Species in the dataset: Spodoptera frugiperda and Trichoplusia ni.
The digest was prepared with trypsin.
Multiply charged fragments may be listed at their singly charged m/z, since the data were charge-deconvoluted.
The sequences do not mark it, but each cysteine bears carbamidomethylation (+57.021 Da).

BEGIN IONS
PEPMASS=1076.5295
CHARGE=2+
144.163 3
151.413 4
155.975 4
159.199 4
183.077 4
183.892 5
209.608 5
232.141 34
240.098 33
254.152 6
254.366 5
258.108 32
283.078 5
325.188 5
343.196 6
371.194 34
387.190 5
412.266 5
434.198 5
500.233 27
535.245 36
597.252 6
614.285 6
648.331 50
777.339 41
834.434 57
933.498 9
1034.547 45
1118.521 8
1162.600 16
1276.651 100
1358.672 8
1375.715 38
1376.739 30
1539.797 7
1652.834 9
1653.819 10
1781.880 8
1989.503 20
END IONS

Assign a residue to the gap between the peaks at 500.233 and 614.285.
Difference 114.052, in line with asparagine (N) (residue mass 114.043).

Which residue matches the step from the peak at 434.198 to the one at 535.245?
Taking the difference yields 101.047, in agreement with threonine (T), residue mass 101.048.

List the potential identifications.
(ac)-ASGLENYVNQTVSVITSDGR (0.99)

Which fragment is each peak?
1276.65	y12
834.43	y8
648.33	y6
1034.55	y10
777.34	b7
1375.72	y13
535.25	y5
232.14	y2
371.19	b4
240.10	b3-H2O
258.11	b3
500.23	b5
1162.60	y11
933.50	y9
1652.83	y15
1781.88	y16
1358.67	y13-NH3
1118.52	b10
343.20	a4
597.25	b6-NH3
614.29	b6
387.19	internal SGLE
434.20	y4
183.08	b2-H2O